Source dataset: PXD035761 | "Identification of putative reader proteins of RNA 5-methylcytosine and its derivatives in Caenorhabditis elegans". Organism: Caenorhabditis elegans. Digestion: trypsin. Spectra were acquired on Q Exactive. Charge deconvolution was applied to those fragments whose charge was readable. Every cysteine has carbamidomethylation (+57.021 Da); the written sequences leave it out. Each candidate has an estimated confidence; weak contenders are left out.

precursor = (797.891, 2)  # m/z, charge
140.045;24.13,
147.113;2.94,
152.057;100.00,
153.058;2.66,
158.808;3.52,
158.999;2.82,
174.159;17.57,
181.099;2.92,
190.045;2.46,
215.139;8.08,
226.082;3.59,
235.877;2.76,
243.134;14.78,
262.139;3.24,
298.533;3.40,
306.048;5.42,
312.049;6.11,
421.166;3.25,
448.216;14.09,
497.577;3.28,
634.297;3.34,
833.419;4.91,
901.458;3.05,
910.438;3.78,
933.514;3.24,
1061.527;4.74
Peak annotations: 147.113 -> y1, 215.139 -> a2, 243.134 -> b2, 262.139 -> y2, 448.216 -> y3, 833.419 -> y7, 1061.527 -> y9
Assignment: IEYQEVGSQIWDK
How sure: 99%
Mods: none
Molecular formula: C72H107N17O24
Explained intensity: 21%
Cleavages seen: 6 of 12
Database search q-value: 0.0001
Organism: Caenorhabditis elegans
Precursor neutral mass: 1593.767 Da
Residues the ladder does not order: I1-E2, Y3-Q4, E5-V6, G7-I10